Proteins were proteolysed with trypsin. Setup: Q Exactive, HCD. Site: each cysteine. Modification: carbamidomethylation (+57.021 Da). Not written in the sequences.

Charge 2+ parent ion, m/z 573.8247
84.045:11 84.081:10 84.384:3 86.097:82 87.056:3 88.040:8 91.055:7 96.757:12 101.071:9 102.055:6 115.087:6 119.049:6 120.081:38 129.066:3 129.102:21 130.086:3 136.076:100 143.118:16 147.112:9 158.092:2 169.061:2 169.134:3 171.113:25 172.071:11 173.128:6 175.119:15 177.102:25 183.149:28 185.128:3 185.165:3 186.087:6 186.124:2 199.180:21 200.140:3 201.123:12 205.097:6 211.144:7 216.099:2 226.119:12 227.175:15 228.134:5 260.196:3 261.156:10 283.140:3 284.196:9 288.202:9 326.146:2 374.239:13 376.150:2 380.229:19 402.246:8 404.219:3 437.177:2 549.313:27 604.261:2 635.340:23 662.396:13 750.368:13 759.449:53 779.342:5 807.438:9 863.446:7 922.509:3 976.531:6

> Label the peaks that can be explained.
{"147.112": "y1 +K", "260.196": "y2 +I", "635.340": "y5 +PDY", "750.368": "y6 +D", "863.446": "y7 +I", "976.531": "y8 +L", "171.113": "b2 +VA", "284.196": "b3 +L", "129.102": "y1-H2O", "130.086": "y1-NH3", "143.118": "a2", "376.150": "int. PDY", "84.081": "K-NH3 immonium", "86.097": "L/I immonium", "88.040": "D immonium", "136.076": "Y immonium"}

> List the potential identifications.
VALIDPDYIK
Assignment confidence: almost certain

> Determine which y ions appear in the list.
y1, y2, y5, y6, y7 and y8.

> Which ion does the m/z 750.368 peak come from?
The signal at m/z 750.368 is annotated y6: the last 6 residues (DPDYIK), charge 1+.

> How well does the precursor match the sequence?
The expected m/z is 573.8239, making the error +1.4 ppm.

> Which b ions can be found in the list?
b2 and b3.